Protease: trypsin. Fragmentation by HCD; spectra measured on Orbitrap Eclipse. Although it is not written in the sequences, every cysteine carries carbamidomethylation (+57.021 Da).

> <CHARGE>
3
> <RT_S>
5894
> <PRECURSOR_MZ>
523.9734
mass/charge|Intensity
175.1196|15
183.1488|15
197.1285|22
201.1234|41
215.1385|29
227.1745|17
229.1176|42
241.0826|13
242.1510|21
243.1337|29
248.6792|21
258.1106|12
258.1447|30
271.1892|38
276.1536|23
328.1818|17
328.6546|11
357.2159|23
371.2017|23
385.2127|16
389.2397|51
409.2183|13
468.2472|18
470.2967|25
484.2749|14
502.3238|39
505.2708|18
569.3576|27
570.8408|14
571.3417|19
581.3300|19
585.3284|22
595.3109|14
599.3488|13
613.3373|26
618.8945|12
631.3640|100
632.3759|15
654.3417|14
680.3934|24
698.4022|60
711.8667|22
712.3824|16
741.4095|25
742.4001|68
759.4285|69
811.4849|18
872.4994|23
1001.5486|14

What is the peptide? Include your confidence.
1. LKDLVELQEILEK [0.99]

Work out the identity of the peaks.
276.1536 y2; 389.2397 y3; 502.3238 y4; 631.3640 y5; 759.4285 y6; 872.4994 y7; 1001.5486 y8; 357.2159 b3; 470.2967 b4; 569.3576 b5; 698.4022 b6; 811.4849 b7; 258.1447 y2-H2O; 741.4095 y6-H2O; 742.4001 y6-NH3; 680.3934 b6-H2O; 201.1234 DL-CO internal; 215.1385 EL-CO internal; 227.1745 IL internal; 229.1176 DL internal; 242.1510 LQ internal; 243.1337 EL internal; 484.2749 LQEI internal

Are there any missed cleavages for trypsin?
1, after K2.